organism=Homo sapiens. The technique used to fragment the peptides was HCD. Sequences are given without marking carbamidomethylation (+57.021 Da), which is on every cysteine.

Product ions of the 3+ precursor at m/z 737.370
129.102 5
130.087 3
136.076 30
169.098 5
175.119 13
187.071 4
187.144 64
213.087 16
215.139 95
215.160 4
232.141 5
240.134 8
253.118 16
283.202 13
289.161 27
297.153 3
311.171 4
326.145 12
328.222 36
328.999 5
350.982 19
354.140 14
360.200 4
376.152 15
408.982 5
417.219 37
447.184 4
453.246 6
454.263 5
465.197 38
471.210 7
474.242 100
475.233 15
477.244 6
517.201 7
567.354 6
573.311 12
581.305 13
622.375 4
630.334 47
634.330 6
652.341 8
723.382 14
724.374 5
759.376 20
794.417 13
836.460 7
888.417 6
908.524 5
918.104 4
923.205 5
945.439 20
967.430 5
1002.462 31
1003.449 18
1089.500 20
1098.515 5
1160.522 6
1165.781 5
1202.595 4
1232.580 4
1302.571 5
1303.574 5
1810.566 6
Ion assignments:
175.119	y1
232.141	y2
289.161	y3
360.200	y4
417.219	y5
474.242	y6
573.311	y7
630.334	y8
759.376	y9
888.417	y10
945.439	y11
1002.462	y12
1089.500	y13
1160.522	y14
215.139	b2
328.222	b3
567.354	b6
908.524	b11
187.144	a2
169.098	int. PA
187.071	int. GE
240.134	int. PAA
311.171	int. PAAA
453.246	int. PAAAAA
Proposed peptide: TLLPAAAAAGAAAASGGEEGVGGAGGR
Estimated probability: 90%
PTMs: none
Elemental formula: C91H152N30O34
Monoisotopic mass: 2209.1087 Da
Protein match: Exocyst complex component 8 (EXOC8, Q8IYI6)
Protein positions: 104-130
Taxon: Homo sapiens
Neutral mass: 2209.088 Da
Order taken from the database: T1-L2, P4-A6, A7-A11